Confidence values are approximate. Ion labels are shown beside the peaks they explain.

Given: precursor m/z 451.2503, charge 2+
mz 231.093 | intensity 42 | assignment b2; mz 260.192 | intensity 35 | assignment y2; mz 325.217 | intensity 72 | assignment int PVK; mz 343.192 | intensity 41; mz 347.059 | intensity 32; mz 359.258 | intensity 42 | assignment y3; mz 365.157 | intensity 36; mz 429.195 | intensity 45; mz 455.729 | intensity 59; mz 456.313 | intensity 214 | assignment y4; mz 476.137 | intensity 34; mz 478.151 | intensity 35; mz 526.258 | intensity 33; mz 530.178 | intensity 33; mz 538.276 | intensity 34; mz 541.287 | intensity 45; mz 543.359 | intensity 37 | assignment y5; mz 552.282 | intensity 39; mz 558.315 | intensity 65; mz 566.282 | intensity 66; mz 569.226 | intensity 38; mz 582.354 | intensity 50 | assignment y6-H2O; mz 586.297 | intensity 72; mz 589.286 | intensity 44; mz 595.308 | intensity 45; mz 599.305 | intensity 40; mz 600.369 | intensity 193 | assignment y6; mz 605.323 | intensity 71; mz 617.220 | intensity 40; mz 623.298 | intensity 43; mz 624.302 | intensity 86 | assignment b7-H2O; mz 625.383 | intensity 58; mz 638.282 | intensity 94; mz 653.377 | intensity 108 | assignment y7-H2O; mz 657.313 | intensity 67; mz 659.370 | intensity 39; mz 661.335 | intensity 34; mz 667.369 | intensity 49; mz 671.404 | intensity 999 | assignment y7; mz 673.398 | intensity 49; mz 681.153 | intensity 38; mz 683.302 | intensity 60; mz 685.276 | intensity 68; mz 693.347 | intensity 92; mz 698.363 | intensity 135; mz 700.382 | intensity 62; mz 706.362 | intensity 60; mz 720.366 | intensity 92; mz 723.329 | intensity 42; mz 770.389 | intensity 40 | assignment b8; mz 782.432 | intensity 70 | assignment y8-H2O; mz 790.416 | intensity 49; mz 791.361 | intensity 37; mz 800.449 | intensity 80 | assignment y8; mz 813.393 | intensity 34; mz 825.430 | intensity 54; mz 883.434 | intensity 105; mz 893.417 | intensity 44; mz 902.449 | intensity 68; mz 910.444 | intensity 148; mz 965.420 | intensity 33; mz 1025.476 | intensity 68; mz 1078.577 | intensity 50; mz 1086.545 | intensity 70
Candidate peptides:
  TEAGSPVKL - secure, 99%
Modifications: none | Elemental formula: C39H68N10O14 | Matched intensity: 43% | Protein match: Z-DNA-binding protein 1 (ZBP1, Q9H171) | Position in protein: 23-31 | Organism: Homo sapiens | Measured neutral mass: 900.486 Da | Stretches of unproven order: none
Likely interfering peptide: QISDPDVRHTW (3+), giving 599.305 (y4); 698.363 (y5); 813.393 (y6); 910.444 (y7); 1025.476 (y8)

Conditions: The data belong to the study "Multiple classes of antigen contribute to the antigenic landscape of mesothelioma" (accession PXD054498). Sample from Homo sapiens. Sample details: material: pleural effusion cells; clinical group: epithelioid malignant pleural mesothelioma; extract: HLA class I peptides (W6/32 immunoprecipitation). The peptides under study were measured in the absence of a protease digestion step. Measured on Bruker Daltonics timsTOF series.